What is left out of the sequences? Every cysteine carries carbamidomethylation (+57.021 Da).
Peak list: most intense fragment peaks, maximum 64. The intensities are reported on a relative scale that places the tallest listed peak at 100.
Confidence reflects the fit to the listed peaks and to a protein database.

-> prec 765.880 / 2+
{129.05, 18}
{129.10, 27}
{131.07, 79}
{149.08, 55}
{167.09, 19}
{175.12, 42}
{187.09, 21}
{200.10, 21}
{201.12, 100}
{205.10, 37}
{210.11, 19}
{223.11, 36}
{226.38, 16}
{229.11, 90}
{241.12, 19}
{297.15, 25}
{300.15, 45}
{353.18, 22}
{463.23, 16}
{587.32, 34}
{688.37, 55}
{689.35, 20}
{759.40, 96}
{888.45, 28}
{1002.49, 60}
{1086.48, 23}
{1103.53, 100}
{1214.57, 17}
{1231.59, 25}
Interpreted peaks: y1 +R 175.12, y5 587.32, y6 +T 688.37, y7 +A 759.40, y8 +E 888.45, y9 +N 1002.49, y10 +T 1103.53, y11 +Q 1231.59, b2 +DL 229.11, b3 +A 300.15, y10-NH3 1086.48, y11-NH3 1214.57, a2 201.12, internal-AQ 200.10
Top hit: DLAQTNEATANNLR
Assignment confidence: strong, 90%
Could also be: DIAQTNEANANTLR - very weak, 5%
Another sequence also explains some of the peaks.
Molecular formula: C61H103N21O25
Bond coverage: 9 of 13
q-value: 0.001
Precursor neutral mass: 1529.745 Da
Order not fixed by the main ion series: D1-L2, A10-L13

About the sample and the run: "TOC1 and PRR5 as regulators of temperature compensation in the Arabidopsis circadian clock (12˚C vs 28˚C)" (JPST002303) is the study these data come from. Organism: Arabidopsis thaliana. For digestion, trypsin was used. The fragmentation method was HCD, and the measurements were made on Orbitrap Exploris 480.